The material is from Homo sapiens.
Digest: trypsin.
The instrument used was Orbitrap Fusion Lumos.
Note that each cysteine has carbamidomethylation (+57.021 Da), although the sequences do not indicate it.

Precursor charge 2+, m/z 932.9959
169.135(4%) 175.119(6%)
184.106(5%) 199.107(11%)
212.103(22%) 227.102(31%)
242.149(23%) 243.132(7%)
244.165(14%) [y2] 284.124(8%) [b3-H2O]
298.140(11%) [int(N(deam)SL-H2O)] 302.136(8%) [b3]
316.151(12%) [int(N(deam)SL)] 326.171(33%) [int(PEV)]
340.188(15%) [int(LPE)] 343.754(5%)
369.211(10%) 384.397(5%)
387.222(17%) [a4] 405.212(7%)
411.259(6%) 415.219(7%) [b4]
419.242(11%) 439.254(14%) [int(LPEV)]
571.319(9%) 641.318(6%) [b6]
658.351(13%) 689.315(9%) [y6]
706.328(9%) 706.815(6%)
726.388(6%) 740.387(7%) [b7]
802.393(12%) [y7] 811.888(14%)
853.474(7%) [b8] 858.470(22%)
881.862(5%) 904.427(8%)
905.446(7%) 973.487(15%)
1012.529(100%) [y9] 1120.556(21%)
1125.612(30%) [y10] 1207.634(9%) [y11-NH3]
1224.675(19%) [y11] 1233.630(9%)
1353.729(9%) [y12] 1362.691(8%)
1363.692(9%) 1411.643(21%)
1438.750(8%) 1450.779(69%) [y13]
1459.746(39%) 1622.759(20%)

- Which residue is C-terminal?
  The residue is lysine (K).

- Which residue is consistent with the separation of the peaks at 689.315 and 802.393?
  The gap amounts to 113.078; the matching residue is leucine or isoleucine (L/I) at residue mass 113.084.

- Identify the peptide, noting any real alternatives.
  VN(deam)SLPEVLPILNSDEPK
P(correct): 98%